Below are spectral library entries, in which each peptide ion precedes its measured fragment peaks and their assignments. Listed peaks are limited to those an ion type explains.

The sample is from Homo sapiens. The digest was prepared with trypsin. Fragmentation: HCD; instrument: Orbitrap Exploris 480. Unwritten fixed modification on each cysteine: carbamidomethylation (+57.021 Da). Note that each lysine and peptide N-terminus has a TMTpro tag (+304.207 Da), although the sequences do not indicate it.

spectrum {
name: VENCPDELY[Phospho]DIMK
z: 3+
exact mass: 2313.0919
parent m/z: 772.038
|m/z|intensity|assignment|
|---:|---:|---:|
|102.055|76|imm(E)|
|136.075|130|imm(Y)|
|185.092|47|int PD-CO|
|213.087|256|int PD|
|216.042|206|imm(Y(ph))|
|305.215|151|whole tag|
|329.126|54|int LY[Phospho]-CO|
|342.130|559|int PDE|
|357.121|77|int LY[Phospho]|
|373.118|64|int CPD|
|376.288|57|a1|
|404.283|266|b1|
|451.319|576|y1|
|455.213|94|int PDEL|
|472.148|277|int LY[Phospho]D|
|533.325|262|b2|
|582.359|1000|y2|
|647.367|402|b3|
|695.444|168|y3|
|698.242|48|int PDELY[Phospho]|
|779.402|223|a4|
|789.385|43|b4-H2O|
|790.370|45|b4-NH3|
|807.397|670|b4|
|810.470|202|y4|
|813.268|81|int PDELY[Phospho]D|
|1019.476|162|b6|
|1053.498|97|y5|
|1054.503|119|y5 iso1|
|1120.526|54|a7|
|1148.519|283|b7|
}
Reliability: 99%

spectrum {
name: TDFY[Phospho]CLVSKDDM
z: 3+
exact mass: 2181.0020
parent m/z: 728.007
|m/z|intensity|assignment|
|---:|---:|---:|
|104.053|91|imm(M)|
|120.081|208|imm(F)|
|136.076|97|imm(Y)|
|150.058|150|y1|
|216.042|853|imm(Y(ph))|
|246.127|89|int CL-CO|
|274.122|57|int CL|
|305.215|215|whole tag|
|406.262|137|b1|
|502.330|129|int SK-H2O|
|520.342|78|int SK|
|521.289|375|b2|
|635.367|221|int SKD|
|650.348|83|b3-H2O|
|663.364|62|int KDD|
|668.357|824|b3|
|750.396|313|int SKDD|
|812.414|191|y4|
|881.436|114|y5-H2O|
|883.391|62|a4|
|893.377|74|b4-H2O|
|899.446|1000|y5|
|911.387|874|b4|
|998.514|199|y6|
|1043.422|156|a5|
|1071.418|733|b5|
|1156.506|129|a6|
|1184.502|302|b6|
}
Reliability: 99%